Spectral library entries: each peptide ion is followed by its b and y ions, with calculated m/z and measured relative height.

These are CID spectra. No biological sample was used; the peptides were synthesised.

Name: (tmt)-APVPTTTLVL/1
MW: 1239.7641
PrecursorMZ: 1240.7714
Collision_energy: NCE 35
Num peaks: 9
398.26 2 b2
497.33 27 b3
695.43 8 b5
744.45 8 y7
796.48 10 b6
897.52 23 b7
940.57 13 y9
1010.61 62 b8
1109.68 100 b9

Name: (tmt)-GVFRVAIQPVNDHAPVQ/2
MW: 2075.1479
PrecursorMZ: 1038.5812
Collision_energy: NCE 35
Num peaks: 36
343.20 5 y3
386.26 1 b2
414.23 6 y4
533.33 2 b3
551.29 13 y5
552.78 4 y10^2+
644.84 3 y12^2+
648.90 2 b10^2+
666.32 3 y6
689.43 3 b4
705.92 2 b11^2+
763.44 57 b12^2+
772.42 2 y14^2+
780.36 3 y7
788.50 3 b5
831.97 63 b13^2+
845.95 4 y15^2+
859.54 10 b6
867.49 100 b14^2+
895.49 2 y16^2+
916.01 15 b15^2+
965.55 50 b16^2+
972.62 21 b7
976.48 25 y9
1100.68 53 b8
1104.54 1 y10
1197.73 1 b9
1217.63 1 y11
1288.66 2 y12
1296.80 7 b10
1387.73 2 y13
1410.84 8 b11
1525.87 36 b12
1543.83 1 y14
1662.93 5 b13
1733.96 12 b14

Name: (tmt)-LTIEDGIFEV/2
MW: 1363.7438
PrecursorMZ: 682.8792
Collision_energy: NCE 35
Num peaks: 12
247.13 5 y2
343.25 8 b1
394.20 23 y3
444.30 3 b2
557.39 7 b3
564.30 3 y5
801.46 4 b5
808.37 4 y7
858.48 7 b6
971.56 100 b7
1118.63 26 b8
1247.67 1 b9

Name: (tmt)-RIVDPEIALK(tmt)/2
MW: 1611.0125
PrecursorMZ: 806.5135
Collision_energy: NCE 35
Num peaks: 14
376.28 6 y1
386.27 2 b1
489.36 4 y2
560.40 4 y3
598.42 3 b3
673.48 6 y4
713.45 100 b4
899.58 95 y6
939.55 3 b6
1014.60 1 y7
1052.63 1 b7
1123.67 2 b8
1226.76 2 y9
1236.75 3 b9

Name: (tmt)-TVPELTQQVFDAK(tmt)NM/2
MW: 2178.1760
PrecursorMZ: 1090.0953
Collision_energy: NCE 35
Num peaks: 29
331.22 10 b1
430.29 62 b2
527.34 7 b3
621.36 10 y3
655.34 3 y9^2+
656.38 14 b4
692.40 45 y4
762.41 7 y11^2+
769.47 21 b5
807.42 14 y5
826.93 21 y12^2+
870.51 100 b6
875.46 21 y13^2+
924.99 55 y14^2+
954.49 62 y6
958.55 62 b13^2+
998.57 38 b7
1015.57 52 b14^2+
1053.56 28 y7
1126.63 14 b8
1181.62 17 y8
1225.70 14 b9
1309.68 14 y9
1372.77 10 b10
1410.72 14 y10
1487.79 38 b11
1523.81 10 y11
1558.83 3 b12
1749.90 41 y13

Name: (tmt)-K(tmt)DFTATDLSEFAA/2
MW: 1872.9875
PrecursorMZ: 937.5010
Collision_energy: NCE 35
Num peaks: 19
561.83 4 b6^2+
587.43 5 b1
619.35 74 b7^2+
637.32 1 y6
675.89 22 b8^2+
702.46 36 b2
719.40 22 b9^2+
783.92 100 b10^2+
849.52 9 b3
857.46 86 b11^2+
892.98 47 b12^2+
950.57 6 b4
1021.61 9 b5
1122.66 5 b6
1172.55 2 y11
1237.68 17 b7
1350.77 10 b8
1437.80 4 b9
1566.84 5 b10

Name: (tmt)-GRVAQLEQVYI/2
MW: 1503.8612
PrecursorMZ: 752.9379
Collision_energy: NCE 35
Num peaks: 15
295.17 4 y2
371.23 3 b5^2+
427.77 4 b6^2+
443.29 1 b2
492.30 14 b7^2+
542.36 8 b3
556.32 68 b8^2+
605.86 70 b9^2+
613.40 3 b4
687.39 100 b10^2+
741.46 3 b5
854.54 4 b6
983.58 11 b7
1111.64 11 b8
1210.71 14 b9

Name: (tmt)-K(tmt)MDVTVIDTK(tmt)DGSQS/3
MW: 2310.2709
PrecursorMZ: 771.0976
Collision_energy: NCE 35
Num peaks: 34
294.22 2 b1^2+
359.74 3 b2^2+
417.25 100 b3^2+
466.79 17 b4^2+
493.19 3 y5
517.31 56 b5^2+
566.84 71 b6^2+
587.43 6 b1
590.31 3 y9^2+
623.39 41 b7^2+
639.84 11 y10^2+
680.90 95 b8^2+
690.36 5 y11^2+
718.47 43 b2
731.42 13 b9^2+
739.90 11 y12^2+
833.50 8 b3
850.45 11 y6
910.05 32 b10^2+
932.56 5 b4
951.49 37 y7
967.57 13 b11^2+
996.08 11 b12^2+
1033.61 5 b5
1039.59 19 b13^2+
1066.52 32 y8
1132.68 5 b6
1179.61 21 y9
1245.76 5 b7
1278.67 5 y10
1360.79 3 b8
1379.72 5 y11
1461.84 2 b9
1478.79 13 y12

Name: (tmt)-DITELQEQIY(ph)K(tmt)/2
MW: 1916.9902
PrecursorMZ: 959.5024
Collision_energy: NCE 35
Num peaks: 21
345.20 45 b1
376.28 37 y1
458.28 31 b2
559.33 27 b3
619.31 57 y2
688.37 100 b4
730.87 2 y9^2+
732.39 36 y3
801.46 77 b5
860.45 2 y4
929.51 75 b6
989.49 14 y5
1058.56 67 b7
1117.55 1 y6
1186.62 52 b8
1230.63 62 y7
1299.70 44 b9
1359.68 10 y8
1460.72 33 y9
1542.73 21 b10
1573.81 22 y10

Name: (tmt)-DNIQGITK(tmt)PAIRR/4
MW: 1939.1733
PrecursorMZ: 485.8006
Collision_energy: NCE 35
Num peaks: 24
175.12 6 y1
306.70 12 y5^2+
323.89 2 y6^3+
345.20 2 b1
357.57 7 y7^3+
395.27 6 y8^3+
414.27 11 y9^3+
444.30 2 y3
456.96 15 y10^3+
459.24 45 b2
494.65 2 y11^3+
515.34 2 y4
532.67 7 y12^3+
535.85 48 y7^2+
572.32 31 b3
589.36 22 b12^3+
592.40 12 y8^2+
612.39 47 y5
620.91 100 y9^2+
664.90 14 b8^2+
684.94 17 y10^2+
700.38 8 b4
741.48 1 y11^2+
757.40 19 b5